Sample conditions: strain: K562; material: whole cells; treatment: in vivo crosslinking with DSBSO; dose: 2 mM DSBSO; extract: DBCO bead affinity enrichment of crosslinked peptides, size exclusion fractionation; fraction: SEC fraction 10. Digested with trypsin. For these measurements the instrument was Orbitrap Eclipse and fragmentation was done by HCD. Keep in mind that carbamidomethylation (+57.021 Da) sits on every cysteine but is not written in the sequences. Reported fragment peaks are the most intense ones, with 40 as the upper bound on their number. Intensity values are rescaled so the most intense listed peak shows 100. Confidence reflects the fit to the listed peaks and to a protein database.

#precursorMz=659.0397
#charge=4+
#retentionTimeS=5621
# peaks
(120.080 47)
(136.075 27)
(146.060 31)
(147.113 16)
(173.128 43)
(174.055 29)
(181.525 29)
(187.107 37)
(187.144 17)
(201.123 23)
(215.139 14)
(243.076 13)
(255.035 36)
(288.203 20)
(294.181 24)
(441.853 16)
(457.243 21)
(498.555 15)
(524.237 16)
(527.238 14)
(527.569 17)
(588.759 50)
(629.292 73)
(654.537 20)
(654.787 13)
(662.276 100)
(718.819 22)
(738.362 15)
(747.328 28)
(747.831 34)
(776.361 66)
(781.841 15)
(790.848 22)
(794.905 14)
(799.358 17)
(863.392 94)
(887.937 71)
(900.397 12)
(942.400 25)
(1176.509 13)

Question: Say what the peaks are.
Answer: 662.276 (b10^2+) | 863.392 (y7) | 629.292 (y5) | 776.361 (y6) | 588.759 (b9^2+) | 120.080 (immonium F) | 187.107 (a2) | 747.831 (b12^2+ iso1) | 747.328 (b12^2+) | 136.075 (immonium Y) | 294.181 (y2) | 790.848 (b13^2+) | 718.819 (b11^2+) | 457.243 (y3) | 654.537 (parent-18^4+) | 527.569 (b13^3+) | 441.853 (b10^3+) | 524.237 (b8^2+) | 147.113 (y1) | 498.555 (b12^3+) | 781.841 (b13-18^2+) | 527.238 (y8^2+) | 654.787 (parent-17^4+) | 1176.509 (b9) | 900.397 (b7)

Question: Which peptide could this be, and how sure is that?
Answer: DVYHHTFFEM(ox)LGSW(kyn)SFGDYFK (probable)

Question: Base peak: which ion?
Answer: Assignment for m/z 662.276: b10^2+, i.e. the first 10 residues (DVYHHTFFEM), charge 2+.

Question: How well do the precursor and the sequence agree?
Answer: The theoretical value, m/z 659.0415, yields a relative error of -2.7 ppm.